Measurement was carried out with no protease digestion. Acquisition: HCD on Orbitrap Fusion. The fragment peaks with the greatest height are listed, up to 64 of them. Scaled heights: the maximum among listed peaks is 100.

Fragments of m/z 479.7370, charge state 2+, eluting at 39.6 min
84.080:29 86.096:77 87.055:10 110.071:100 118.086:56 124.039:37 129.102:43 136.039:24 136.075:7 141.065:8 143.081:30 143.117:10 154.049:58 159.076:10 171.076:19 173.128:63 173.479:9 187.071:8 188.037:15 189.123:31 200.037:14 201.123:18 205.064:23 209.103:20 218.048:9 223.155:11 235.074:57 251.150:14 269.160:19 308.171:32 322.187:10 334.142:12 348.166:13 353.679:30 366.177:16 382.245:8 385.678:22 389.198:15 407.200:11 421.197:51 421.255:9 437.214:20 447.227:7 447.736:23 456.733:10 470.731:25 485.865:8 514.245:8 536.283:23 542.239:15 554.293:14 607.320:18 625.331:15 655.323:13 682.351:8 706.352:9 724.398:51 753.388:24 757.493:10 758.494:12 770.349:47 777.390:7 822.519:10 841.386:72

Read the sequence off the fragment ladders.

Neutral precursor mass: 957.459 Da, from m/z 479.7370 at charge 2+.

Reading from the C-terminal end, the y series starts at water plus a proton (19.018):
y1 118.086: +99.068 = V
y2 189.123: +71.037 = A
y? 554.293: +365.170 = a gap of unknown composition
y? 625.331: +71.038 = A
y? 724.398: +99.067 = V
Taking the last y ion from MH+ leaves 234.07 = perhaps C + M, or M(+15.99) + S (order unknown)

Start at 1.007 (a proton) and follow the b series from the N-terminus:
b2 235.074: +234.067 = perhaps C + M, or M(+15.99) + S (order unknown)
b3 334.142: +99.068 = V
b5 542.239: +208.097 = perhaps A + H (order unknown)
b6 655.323: +113.084 = L/I
b7 770.349: +115.026 = D
b8 841.386: +71.037 = A
Spacing between the final b ion and MH+ minus water: 99.07 = V

b 542.239 plus y 554.293 differs from the neutral mass plus two protons by 137.06 = H

That gives [234.067]VAHLDAV; these steps do not settle the rest. Mass does not tell L from I, so L stands for either.

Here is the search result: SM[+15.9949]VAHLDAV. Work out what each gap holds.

- SM[+15.9949]: calculated 234.067, observed 234.067
The whole peptide comes to 957.459 Da, against 957.459 measured.

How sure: 99%
Peaks accounted for: immonium L/I (86.096) | immonium H (110.071) | y1+ (118.086) | int. DA-CO (159.076) | b2-CH4SO+ (171.076) | int. DA (187.071) | y2+ (189.123) | int. AH (209.103) | int. HL-CO (223.155) | b2+ (235.074) | int. HL (251.150) | int. VAH (308.171) | int. AHL (322.187) | b3+ (334.142) | int. HLD (366.177) | b7++ (385.678) | b8++ (421.197) | int. VAHL (421.255) | int. AHLD (437.214) | precursor-CH4SO++ (447.736) | precursor-H2O++ (470.731) | a5+ (514.245) | y5-H2O+ (536.283) | b5+ (542.239) | y5+ (554.293) | y6-H2O+ (607.320) | y6+ (625.331) | b6+ (655.323) | b7-CH4SO+ (706.352) | y7+ (724.398) | b7+ (770.349) | b8-CH4SO+ (777.390) | b8+ (841.386)